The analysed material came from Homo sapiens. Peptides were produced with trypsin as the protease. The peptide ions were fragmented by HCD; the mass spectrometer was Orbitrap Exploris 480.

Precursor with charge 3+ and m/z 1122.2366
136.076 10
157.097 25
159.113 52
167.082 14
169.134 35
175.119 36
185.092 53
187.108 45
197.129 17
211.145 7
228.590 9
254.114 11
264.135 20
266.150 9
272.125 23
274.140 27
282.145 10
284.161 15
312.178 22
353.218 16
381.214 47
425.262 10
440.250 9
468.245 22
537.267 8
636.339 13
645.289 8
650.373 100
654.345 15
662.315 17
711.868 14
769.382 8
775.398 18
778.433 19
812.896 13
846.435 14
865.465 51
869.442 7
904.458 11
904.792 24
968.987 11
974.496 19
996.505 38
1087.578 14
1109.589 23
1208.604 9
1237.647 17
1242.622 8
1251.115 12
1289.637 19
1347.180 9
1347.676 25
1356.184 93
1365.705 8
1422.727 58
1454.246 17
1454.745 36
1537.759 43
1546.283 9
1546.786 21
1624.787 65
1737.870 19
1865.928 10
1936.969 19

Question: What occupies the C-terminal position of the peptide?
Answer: Arginine (R).

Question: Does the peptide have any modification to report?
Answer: Affirmative: deamidation on N19.

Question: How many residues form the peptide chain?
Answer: 31 residues.

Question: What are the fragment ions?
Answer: 175.12 -> y(1) +R; 312.18 -> y(2) +H; 425.26 -> y(3) +L; 650.37 -> y(5) +PQ; 778.43 -> y(6) +Q; 865.47 -> y(7) +S; 996.51 -> y(8) +M; 1109.59 -> y(9) +L; 1237.65 -> y(10) +Q; 1365.71 -> y(11) +Q; 1422.73 -> y(12) +G; 711.87 -> y(12)^2; 1537.76 -> y(13) +N[Deamidated]; 769.38 -> y(13)^2; 1624.79 -> y(14) +S; 812.90 -> y(14)^2; 1737.87 -> y(15) +I; 869.44 -> y(15)^2; 1865.93 -> y(16) +Q; 1936.97 -> y(17) +A; 968.99 -> y(17)^2; 1251.12 -> y(22)^2; 1356.18 -> y(24)^2 +PL; 1454.25 -> y(26)^2 +PV; 1546.28 -> y(28)^2 +PS; 187.11 -> b(2) +SV; 274.14 -> b(3) +S; 654.35 -> b(7); 1347.18 -> y(24)-18^2; 537.27 -> b(6)-18; 636.34 -> b(7)-18; 159.11 -> a(2); 157.10 -> int SP-28; 167.08 -> int SP-18; 169.13 -> int PV-28; 185.09 -> int SP; 197.13 -> int PV; 211.15 -> int PL; 254.11 -> int SPS-18; 264.14 -> int PSP-18; 266.15 -> int VSP-18; 272.13 -> int SPS; 282.15 -> int PSP; 284.16 -> int VSP; 381.21 -> int PSPV; 662.32 -> int PLSSNY; 136.08 -> immonium Y; 1347.68 -> y(24)-18^2 iso1; 1454.75 -> y(26)^2 iso1; 1546.79 -> y(28)^2 iso1

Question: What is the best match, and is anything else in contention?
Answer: {"SVSPSPVPLSSNYIAQISN[Deamidated]GQQLMSQPQLHR": "99%"}

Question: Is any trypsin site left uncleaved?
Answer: None.

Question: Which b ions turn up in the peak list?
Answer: b2, b3 and b7.

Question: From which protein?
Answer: Kinesin-like protein KIF23 (KIF23, Q02241), residues 682 to 712.